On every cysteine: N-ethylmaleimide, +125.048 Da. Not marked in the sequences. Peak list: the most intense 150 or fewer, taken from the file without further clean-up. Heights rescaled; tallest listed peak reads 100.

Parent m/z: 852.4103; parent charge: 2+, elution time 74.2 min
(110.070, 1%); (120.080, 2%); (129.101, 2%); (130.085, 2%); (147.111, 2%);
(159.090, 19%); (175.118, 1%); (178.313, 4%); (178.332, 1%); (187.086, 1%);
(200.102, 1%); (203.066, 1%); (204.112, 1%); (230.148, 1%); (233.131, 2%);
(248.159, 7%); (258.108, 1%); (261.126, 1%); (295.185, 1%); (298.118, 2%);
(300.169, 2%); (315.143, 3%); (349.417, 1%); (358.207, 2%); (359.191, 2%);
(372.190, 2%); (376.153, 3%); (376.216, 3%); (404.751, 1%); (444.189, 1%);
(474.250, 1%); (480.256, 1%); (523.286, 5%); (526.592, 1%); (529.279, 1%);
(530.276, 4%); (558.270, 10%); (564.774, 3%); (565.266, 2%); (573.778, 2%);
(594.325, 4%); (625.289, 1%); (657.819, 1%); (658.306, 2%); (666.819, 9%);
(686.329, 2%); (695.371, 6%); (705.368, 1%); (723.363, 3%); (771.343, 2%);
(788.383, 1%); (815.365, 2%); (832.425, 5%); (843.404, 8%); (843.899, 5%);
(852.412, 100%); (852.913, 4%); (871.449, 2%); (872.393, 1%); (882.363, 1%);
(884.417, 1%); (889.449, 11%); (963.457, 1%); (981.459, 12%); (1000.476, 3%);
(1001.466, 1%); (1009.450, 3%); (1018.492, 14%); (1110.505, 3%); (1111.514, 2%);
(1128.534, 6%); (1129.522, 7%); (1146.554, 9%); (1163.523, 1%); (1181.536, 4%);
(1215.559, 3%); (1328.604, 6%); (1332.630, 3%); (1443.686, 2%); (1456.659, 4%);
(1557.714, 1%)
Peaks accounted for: 110.070 is imm(H); 120.080 is imm(F); 129.101 is y1-H2O+; 130.085 is y1-NH3+; 147.111 is y1+; 159.090 is imm(W); 230.148 is y2-H2O+; 248.159 is y2+; 258.108 is internal QE; 300.169 is internal LW; 315.143 is internal WQ; 358.207 is y3-H2O+; 359.191 is y3-NH3+; 372.190 is b3+; 376.216 is y3+; 444.189 is internal WQE; 523.286 is y4+; 530.276 is a4+; 558.270 is b4+; 564.774 is y10-H2O++; 565.266 is y10-NH3++; 573.778 is y10++; 594.325 is y5+; 657.819 is y11-H2O++; 658.306 is y11-NH3++; 666.819 is y11++; 686.329 is b5+; 695.371 is y6+; 723.363 is y12++; 788.383 is y13-NH3++; 815.365 is b6+; 832.425 is y7+; 843.404 is prec-H2O++; 843.899 is prec-H2O++ M+1; 852.412 is prec++; 852.913 is prec++ M+1; 871.449 is y8-H2O+; 872.393 is b7+; 889.449 is y8+; 981.459 is a8+; 1000.476 is y9-H2O+; 1001.466 is y9-NH3+; 1009.450 is b8+; 1018.492 is y9+; 1110.505 is b9+; 1111.514 is b9+ M+1; 1128.534 is y10-H2O+; 1129.522 is y10-NH3+; 1146.554 is y10+; 1163.523 is b10-H2O+; 1181.536 is b10+; 1328.604 is b11+; 1332.630 is y11+; 1456.659 is b12+; 1557.714 is b13+
Call: (-18.01)-EFLWQEGHTAFQTK
Probability correct: 75%
Could also be: none found
Precursor neutral mass: 1702.806 Da

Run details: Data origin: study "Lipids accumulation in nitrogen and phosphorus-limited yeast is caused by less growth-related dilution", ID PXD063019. Species listed for the study: Yarrowia lipolytica and Rhodotorula toruloides. Conditions of this sample: strain: IFO0880; material: cells; method: label-free data-dependent acquisition, Orbitrap Fusion Lumos. Proteolysis was carried out with trypsin. Peptide fragmentation: HCD.